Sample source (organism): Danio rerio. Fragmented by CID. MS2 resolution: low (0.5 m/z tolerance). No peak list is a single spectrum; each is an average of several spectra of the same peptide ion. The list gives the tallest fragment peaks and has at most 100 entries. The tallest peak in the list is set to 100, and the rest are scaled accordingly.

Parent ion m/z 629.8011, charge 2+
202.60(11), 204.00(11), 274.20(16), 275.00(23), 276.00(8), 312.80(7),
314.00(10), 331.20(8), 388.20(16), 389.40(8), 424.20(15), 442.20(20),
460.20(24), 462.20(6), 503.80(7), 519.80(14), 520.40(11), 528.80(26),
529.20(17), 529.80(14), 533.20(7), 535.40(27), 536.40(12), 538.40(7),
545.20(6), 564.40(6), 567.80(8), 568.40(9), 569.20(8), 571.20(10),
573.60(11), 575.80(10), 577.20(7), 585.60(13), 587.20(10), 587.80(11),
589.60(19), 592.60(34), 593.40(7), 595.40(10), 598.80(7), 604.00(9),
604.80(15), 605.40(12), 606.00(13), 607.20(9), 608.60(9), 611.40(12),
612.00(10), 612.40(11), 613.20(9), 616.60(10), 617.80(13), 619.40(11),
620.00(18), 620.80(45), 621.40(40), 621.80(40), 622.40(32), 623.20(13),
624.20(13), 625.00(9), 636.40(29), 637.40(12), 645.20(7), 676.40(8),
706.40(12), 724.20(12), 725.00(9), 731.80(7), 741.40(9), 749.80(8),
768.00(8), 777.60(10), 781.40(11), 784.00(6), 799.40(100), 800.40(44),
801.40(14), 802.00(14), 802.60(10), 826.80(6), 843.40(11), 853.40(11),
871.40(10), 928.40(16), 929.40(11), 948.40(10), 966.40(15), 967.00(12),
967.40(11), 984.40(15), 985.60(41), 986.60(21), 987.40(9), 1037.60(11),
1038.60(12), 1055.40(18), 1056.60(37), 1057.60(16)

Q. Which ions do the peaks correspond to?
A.
204.00,y2
274.20,b3
275.00,y3
331.20,b4
388.20,y4
442.20,b5-H2O
460.20,b5
535.40,y5
536.40,y5 M+1
620.80,precursor-H2O++
636.40,y6
637.40,y6 M+1
724.20,b7
799.40,y7
800.40,y7 M+1
853.40,b8-H2O
871.40,b8
928.40,y8
929.40,y8 M+1
966.40,b9-H2O
984.40,b9
985.60,y9
986.60,y9 M+1
1055.40,b10
1056.60,y10
1057.60,y10 M+1

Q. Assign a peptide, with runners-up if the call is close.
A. SDAGEYTFIAGK
Estimated confidence: secure, 99%
Alternative assignments: none in contention

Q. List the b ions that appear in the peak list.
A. b3, b4, b5, b7, b8, b9 and b10.